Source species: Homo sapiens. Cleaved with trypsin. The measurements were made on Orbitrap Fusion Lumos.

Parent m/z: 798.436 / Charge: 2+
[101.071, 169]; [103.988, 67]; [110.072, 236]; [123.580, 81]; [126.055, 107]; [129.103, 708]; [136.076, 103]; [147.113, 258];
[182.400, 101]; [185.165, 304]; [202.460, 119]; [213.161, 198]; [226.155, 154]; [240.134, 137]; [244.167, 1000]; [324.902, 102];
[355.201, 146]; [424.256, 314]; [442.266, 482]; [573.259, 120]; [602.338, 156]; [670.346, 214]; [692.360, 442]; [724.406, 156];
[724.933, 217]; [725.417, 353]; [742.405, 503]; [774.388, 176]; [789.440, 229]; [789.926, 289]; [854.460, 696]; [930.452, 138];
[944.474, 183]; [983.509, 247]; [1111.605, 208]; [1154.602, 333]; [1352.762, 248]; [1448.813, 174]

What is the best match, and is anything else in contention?
1. LVGSQKEPSEVPTPK | 99%

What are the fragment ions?
147.113 y1 | 244.167 y2 | 442.266 y4 | 854.460 y8 | 983.509 y9 | 1111.605 y10 | 692.360 y13(2+) | 213.161 b2 | 742.405 b7 | 1154.602 b11 | 129.103 y1-H2O | 226.155 y2-H2O | 424.256 y4-H2O | 724.406 b7-H2O | 185.165 a2 | 789.440 prec-H2O(2+) | 789.926 prec-NH3(2+) | 101.071 imm. Q

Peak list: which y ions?
y1, y2, y4, y8, y9, y10 and y13.

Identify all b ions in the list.
b2, b7 and b11.

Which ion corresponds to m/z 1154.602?
Ion b11 is the peak at m/z 1154.602: the first 11 residues (LVGSQKEPSEV), charge 1+.

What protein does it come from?
High mobility group protein HMG-I/HMG-Y (HMGA1, P17096), residues 41 to 55.